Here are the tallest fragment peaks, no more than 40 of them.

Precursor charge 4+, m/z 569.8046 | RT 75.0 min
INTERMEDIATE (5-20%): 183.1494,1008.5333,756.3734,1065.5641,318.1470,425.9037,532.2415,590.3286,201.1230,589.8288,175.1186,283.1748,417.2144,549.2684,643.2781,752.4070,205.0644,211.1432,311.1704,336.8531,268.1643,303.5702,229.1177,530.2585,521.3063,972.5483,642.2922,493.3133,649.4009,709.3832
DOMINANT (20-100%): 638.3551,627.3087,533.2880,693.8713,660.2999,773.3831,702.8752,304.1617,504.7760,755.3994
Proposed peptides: {"M[Oxidation]GLVDQLVEPLGPGVKPPEER": 0.99}
Mods: oxidation on M1
Elemental formula: C100H166N26O32S
Precursor error: +0.5 ppm
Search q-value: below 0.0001
Residues whose order the peaks leave open: M1-G2, P13-V15, P18-E19
Matched peaks: 175.1186 = y1, 183.1494 = internal PL-CO, 201.1230 = internal VE-CO, 205.0644 = b2, 211.1432 = internal PL, 229.1177 = internal VE, 268.1643 = internal PLG, 304.1617 = y2, 311.1704 = internal GPGV, 318.1470 = b3, 336.8531 = y9^3, 417.2144 = b4, 425.9037 = y12^3, 504.7760 = y9^2, 521.3063 = internal PLGPGV, 530.2585 = y4, 532.2415 = b5, 533.2880 = y10^2, 589.8288 = y11^2, 590.3286 = y11^2+i, 627.3087 = y5, 638.3551 = y12^2, 642.2922 = b6-H2O, 643.2781 = b6-NH3, 660.2999 = b6, 693.8713 = y13-H2O^2, 702.8752 = y13^2, 709.3832 = b7-CH4SO, 752.4070 = y14^2, 755.3994 = y6, 773.3831 = b7, 1065.5641 = y10

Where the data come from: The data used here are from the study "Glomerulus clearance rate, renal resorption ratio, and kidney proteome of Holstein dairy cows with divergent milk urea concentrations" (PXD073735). Sample species: Bos taurus. Experimental condition: strain: German Holstein; material: kidney cortex and medulla; medium: total mixed ration, 15% crude protein. For digestion, trypsin was used. Mass spectrometer: Q Exactive HF.